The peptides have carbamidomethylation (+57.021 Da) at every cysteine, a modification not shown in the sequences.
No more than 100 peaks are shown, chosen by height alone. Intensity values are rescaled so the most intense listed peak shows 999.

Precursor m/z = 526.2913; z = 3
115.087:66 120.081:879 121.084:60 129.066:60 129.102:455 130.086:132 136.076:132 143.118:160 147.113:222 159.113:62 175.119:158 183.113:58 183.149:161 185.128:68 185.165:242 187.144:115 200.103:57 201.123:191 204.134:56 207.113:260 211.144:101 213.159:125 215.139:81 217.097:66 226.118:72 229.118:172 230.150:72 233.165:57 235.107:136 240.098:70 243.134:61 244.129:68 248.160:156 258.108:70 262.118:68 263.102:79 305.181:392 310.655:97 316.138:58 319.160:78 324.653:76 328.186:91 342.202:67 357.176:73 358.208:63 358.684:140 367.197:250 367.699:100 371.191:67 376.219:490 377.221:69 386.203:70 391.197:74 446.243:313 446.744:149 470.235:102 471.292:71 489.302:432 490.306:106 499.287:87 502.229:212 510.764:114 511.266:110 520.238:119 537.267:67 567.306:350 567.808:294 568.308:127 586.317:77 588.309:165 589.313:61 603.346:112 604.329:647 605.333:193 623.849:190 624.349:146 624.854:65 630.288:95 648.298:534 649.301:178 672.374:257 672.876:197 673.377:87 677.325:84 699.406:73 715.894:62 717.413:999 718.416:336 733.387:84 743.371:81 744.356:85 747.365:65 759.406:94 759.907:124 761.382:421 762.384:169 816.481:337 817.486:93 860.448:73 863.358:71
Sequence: FDKEQIVLDIAGTK (confidence 0.99)
Formula: C71H117N17O23 | Theoretical neutral mass: 1575.8508 Da | Explained intensity: 64% | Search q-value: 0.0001 | Order not fixed by the main ion series: F1-D2
Peak identities: 147.11 [y1 +K]; 248.16 [y2 +T]; 305.18 [y3 +G]; 376.22 [y4 +A]; 489.30 [y5 +I]; 604.33 [y6 +D]; 717.41 [y7 +L]; 816.48 [y8 +V]; 263.10 [b2 +FD]; 391.20 [b3 +K]; 520.24 [b4 +E]; 648.30 [b5 +Q]; 324.65 [b5^2]; 761.38 [b6 +I]; 860.45 [b7 +V]; 129.10 [y1-H2O]; 130.09 [y1-NH3]; 230.15 [y2-H2O]; 358.21 [y4-H2O]; 471.29 [y5-H2O]; 586.32 [y6-H2O]; 699.41 [y7-H2O]; 502.23 [b4-H2O]; 630.29 [b5-H2O]; 316.14 [b5-NH3^2]; 743.37 [b6-H2O]; 744.36 [b6-NH3]; 235.11 [a2]; 733.39 [a6]; 129.07 [int AG]; 185.13 [int IA]; 185.17 [int IV-CO]; 201.12 [int LD-CO]; 213.16 [int IV]; 229.12 [int LD]; 240.10 [int EQ-H2O]; 244.13 [int DK]; 258.11 [int EQ]; 328.19 [int VLD]; 342.20 [int LDI]; 357.18 [int DIAG]; 371.19 [int EQI]; 386.20 [int KEQ]; 499.29 [int KEQI]; 120.08 [imm. F]; 121.08 [imm. F isotope]; 377.22 [y4 isotope]; 490.31 [y5 isotope]; 605.33 [y6 isotope]; 649.30 [b5 isotope]; 718.42 [y7 isotope]; 762.38 [b6 isotope]; 817.49 [y8 isotope]

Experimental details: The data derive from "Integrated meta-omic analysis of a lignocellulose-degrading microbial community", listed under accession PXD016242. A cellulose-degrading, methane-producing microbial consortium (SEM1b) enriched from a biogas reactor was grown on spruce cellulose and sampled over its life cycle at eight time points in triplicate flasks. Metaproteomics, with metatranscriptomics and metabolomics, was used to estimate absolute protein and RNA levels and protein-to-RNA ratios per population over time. The sample: organism: SEM1b microbial consortium (Ruminiclostridium thermocellum, Coprothermobacter proteolyticus, Methanothermobacter thermautotrophicus and others); material: cells from culture; medium: spruce cellulose medium; time: 13 h. Digestion of the proteins employed trypsin. Fragment spectra were generated by HCD and measured on Q Exactive.